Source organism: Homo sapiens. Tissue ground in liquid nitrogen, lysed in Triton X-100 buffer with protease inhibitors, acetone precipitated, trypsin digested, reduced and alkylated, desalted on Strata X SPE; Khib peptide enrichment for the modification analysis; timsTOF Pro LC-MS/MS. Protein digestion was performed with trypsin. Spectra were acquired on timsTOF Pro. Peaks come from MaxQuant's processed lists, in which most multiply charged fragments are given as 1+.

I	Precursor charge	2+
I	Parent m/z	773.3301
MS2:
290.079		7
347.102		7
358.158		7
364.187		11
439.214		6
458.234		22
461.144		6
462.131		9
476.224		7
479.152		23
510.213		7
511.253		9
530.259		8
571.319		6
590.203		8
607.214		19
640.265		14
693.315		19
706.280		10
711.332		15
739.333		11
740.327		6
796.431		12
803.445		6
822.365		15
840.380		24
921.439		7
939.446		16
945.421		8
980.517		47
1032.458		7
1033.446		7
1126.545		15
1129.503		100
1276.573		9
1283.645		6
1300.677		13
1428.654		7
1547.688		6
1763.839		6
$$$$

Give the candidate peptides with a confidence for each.
TVYFAEEVQC(cam)EGN
Estimated confidence: 99%

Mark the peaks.
* 479.152 = y4
* 607.214 = y5
* 706.280 = y6
* 364.187 = b3
* 511.253 = b4
* 711.332 = b6
* 840.380 = b7
* 939.446 = b8
* 461.144 = y4-H2O
* 462.131 = y4-NH3
* 693.315 = b6-H2O
* 822.365 = b7-H2O
* 921.439 = b8-H2O
* 347.102 = int. C(cam)EG
* 358.158 = int. EEV

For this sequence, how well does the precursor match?
m/z calculated: 773.3299. Resulting error: +0.2 ppm.

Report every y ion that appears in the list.
y4, y5 and y6.

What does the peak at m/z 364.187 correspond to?
m/z 364.187: b3, the first 3 residues (TVY), charge 1+.

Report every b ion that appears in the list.
b3, b4, b6, b7 and b8.